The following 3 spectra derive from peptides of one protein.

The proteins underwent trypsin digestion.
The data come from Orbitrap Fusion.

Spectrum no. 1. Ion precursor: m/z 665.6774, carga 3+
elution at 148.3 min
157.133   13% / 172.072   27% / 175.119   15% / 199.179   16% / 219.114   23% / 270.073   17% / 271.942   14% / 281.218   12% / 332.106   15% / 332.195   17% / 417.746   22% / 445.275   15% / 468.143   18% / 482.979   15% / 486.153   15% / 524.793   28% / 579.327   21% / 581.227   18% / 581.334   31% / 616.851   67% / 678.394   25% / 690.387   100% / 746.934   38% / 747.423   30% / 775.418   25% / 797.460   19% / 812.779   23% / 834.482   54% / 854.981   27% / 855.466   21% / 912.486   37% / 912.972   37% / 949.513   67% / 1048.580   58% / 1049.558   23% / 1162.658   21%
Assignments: 175.119 (y1); 579.327 (y4); 678.394 (y5); 834.482 (y7); 417.746 (y7^2); 949.513 (y8); 1048.580 (y9); 524.793 (y9^2); 581.334 (y10^2); 616.851 (y11^2); 690.387 (y12^2); 746.934 (y13^2); 797.460 (y14^2); 854.981 (y15^2); 912.486 (y16^2); 172.072 (b2); 270.073 (b3-17); 486.153 (b5-17); 219.114 (int. FA); 332.195 (int. LFA)
ID: GNDDTLFALVDGVVKFER
Match confidence: near certain, 99%
Not ruled out: nothing close

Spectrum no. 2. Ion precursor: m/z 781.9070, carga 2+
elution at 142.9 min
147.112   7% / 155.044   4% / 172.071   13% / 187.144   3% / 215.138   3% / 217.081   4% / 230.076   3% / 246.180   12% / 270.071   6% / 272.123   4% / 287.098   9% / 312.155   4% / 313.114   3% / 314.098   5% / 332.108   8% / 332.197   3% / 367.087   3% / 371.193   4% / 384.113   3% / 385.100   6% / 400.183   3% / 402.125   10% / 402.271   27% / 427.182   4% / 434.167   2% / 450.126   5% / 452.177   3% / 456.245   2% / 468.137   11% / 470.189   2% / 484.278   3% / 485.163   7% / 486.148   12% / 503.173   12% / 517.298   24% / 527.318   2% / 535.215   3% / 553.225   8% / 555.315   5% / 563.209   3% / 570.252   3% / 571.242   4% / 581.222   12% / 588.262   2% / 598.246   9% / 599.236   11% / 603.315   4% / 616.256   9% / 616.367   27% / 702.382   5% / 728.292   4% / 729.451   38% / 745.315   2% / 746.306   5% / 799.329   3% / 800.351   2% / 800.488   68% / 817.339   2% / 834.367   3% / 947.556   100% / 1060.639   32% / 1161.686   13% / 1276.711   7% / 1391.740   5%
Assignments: 147.112 (y1); 246.180 (y2); 402.271 (y4); 517.298 (y5); 616.367 (y6); 729.451 (y7); 800.488 (y8); 947.556 (y9); 1060.639 (y10); 1161.686 (y11); 1276.711 (y12); 1391.740 (y13); 172.071 (b2); 287.098 (b3); 402.125 (b4); 503.173 (b5); 616.256 (b6); 834.367 (b8); 155.044 (b2-17); 270.071 (b3-17); 384.113 (b4-18); 385.100 (b4-17); 485.163 (b5-18); 486.148 (b5-17); 598.246 (b6-18); 599.236 (b6-17); 745.315 (b7-18); 817.339 (b8-17); 588.262 (a6); 187.144 (int. TL-28); 215.138 (int. TL); 217.081 (int. DT); 230.076 (int. ND); 272.123 (int. VDG); 314.098 (int. DDT-18); 332.108 (int. DDT); 332.197 (int. LFA); 371.193 (int. VDGV)
ID: GNDDTLFALVDGVVK
Match confidence: near certain, 99%
Not ruled out: nothing close

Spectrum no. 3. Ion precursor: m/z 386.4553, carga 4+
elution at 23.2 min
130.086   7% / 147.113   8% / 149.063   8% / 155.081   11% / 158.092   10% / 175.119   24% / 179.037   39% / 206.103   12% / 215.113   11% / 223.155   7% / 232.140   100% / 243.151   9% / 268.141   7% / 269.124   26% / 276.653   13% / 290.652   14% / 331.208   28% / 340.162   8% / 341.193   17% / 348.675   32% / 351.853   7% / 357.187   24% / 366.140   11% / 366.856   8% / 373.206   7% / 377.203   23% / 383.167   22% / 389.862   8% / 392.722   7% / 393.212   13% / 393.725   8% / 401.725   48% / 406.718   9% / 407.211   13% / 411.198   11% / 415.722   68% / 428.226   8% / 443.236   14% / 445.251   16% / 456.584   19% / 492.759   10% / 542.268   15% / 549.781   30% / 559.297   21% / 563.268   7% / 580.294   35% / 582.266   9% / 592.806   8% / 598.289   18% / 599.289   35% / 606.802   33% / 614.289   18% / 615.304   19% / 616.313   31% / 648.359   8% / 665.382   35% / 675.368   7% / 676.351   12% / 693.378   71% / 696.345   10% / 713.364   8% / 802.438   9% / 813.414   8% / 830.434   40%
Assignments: 175.119 (y1); 232.140 (y2); 331.208 (y3); 445.251 (y4); 559.297 (y5); 616.313 (y6); 713.364 (y7); 357.187 (y7^2); 443.236 (b4); 580.294 (b5); 290.652 (b5^2); 693.378 (b6); 830.434 (b7); 415.722 (b7^2); 492.759 (b9^2); 549.781 (b10^2); 366.856 (b10^3); 606.802 (b11^2); 158.092 (y1-17); 215.113 (y2-17); 428.226 (y4-17); 542.268 (y5-17); 599.289 (y6-17); 696.345 (y7-17); 348.675 (y7-17^2); 268.141 (b2-17); 563.268 (b5-17); 675.368 (b6-18); 676.351 (b6-17); 813.414 (b7-17); 406.718 (b7-18^2); 407.211 (b7-17^2); 598.289 (b11-17^2); 665.382 (a6); 802.438 (a7); 155.081 (int. PG); 269.124 (int. PGN); 383.167 (int. PGNN)
ID: QRGTHIHPGNNVGR
Match confidence: near certain, 99%
Not ruled out: nothing close

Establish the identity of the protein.
Large ribosomal subunit protein bL27 (rpmA, A0ABV1DGA7, Enterocloster hominis).

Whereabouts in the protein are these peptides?
QRGTHIHPGNNVGR (48-61), GNDDTLFALVDGVVK (62-76), GNDDTLFALVDGVVKFER (62-79).

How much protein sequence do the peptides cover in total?
The covered part amounts to 32 of 96 residues (33%).